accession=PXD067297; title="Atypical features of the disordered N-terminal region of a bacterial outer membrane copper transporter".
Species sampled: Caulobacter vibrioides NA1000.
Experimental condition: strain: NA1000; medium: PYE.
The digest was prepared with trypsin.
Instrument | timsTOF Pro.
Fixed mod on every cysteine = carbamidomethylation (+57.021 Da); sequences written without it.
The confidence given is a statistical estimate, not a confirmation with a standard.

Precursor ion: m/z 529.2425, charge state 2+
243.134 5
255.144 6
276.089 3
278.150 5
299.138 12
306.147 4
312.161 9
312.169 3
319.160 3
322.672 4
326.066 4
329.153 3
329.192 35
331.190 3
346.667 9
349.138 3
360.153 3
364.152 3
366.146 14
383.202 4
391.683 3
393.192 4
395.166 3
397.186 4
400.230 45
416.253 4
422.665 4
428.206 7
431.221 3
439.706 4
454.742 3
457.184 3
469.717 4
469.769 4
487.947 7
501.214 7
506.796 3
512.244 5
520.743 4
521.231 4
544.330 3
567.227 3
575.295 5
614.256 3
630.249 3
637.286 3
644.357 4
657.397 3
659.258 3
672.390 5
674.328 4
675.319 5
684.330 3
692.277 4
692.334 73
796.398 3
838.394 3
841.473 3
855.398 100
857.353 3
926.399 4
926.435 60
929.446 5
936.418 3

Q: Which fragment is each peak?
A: 255.14: y2-NH3+, 312.17: y3-NH3+, 329.19: y3+, 346.67: y6++, 364.15: internal YEA, 366.15: b3+, 383.20: y4-NH3+, 400.23: y4+, 428.21: y7++, 512.24: y5-NH3+, 674.33: y6-H2O+, 692.33: y6+, 855.40: y7+, 926.44: y8+

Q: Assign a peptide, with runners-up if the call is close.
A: MAYYEAGPR
Estimated probability: 0.99

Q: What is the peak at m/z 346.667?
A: m/z 346.667: y6++, the last 6 residues (YEAGPR), charge 2+.